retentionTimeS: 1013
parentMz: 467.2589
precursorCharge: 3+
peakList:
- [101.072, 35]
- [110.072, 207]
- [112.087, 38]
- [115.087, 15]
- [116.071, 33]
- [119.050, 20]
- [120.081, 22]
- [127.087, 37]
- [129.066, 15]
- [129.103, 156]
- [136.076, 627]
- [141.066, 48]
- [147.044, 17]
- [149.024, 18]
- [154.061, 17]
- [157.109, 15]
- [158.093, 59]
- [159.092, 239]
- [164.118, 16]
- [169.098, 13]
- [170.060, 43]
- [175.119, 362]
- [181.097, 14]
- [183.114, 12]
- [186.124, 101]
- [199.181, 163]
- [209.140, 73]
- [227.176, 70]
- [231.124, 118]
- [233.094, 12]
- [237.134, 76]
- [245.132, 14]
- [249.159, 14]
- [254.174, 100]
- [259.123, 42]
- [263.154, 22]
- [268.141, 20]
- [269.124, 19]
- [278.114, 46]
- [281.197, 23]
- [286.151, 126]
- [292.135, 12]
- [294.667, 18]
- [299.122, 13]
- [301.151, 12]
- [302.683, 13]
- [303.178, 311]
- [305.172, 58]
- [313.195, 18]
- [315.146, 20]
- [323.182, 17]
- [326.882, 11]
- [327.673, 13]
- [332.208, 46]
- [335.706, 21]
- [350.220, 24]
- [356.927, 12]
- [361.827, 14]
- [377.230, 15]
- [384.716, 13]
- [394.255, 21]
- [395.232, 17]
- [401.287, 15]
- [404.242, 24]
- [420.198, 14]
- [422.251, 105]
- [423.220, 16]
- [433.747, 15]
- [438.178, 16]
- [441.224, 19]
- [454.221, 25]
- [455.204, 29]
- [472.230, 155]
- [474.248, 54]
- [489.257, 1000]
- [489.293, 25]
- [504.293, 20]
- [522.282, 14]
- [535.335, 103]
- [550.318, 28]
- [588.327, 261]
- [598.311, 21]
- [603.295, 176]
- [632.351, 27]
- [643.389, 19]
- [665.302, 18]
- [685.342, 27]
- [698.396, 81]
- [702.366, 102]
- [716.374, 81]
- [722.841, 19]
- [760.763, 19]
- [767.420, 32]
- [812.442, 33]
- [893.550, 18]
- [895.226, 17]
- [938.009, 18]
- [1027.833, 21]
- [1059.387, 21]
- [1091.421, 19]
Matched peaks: immonium Q 101.07 | immonium H 110.07 | immonium R-NH3 112.09 | immonium Y 136.08 | y1-H2O 157.11 | y1-NH3 158.09 | immonium W 159.09 | b2-NH3 169.10 | y1 175.12 | b2 186.12 | internal-HV-CO 209.14 | internal-HV 237.13 | y3^2 245.13 | internal-YN 278.11 | y2-NH3 286.15 | y4^2 294.67 | y2 303.18 | b3-H2O 305.17 | internal-WQ 315.15 | b3 323.18 | internal-HVI 350.22 | a4 394.26 | b4-H2O 404.24 | b4 422.25 | y3-NH3 472.23 | y3 489.26 | b5 535.34 | y4 588.33 | y5-NH3 685.34 | b6 698.40 | y5 702.37 | b7 812.44
Interpretation: GKHVIYNVWQR
Est. probability: 99%
PTMs: none | Monoisotopic mass: 1398.7521 Da | Share of listed intensity explained: 67% | Organism: Pseudomonas aeruginosa | Measured neutral mass: 1398.755 Da | Order taken from the database: G1-K2

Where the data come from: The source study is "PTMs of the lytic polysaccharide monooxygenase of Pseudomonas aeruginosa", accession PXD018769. The sample was prepared from Pseudomonas aeruginosa. The sample: material: purified CbpD protein. Digestion enzyme: trypsin. The mass spectrometer used for acquisition was Q Exactive.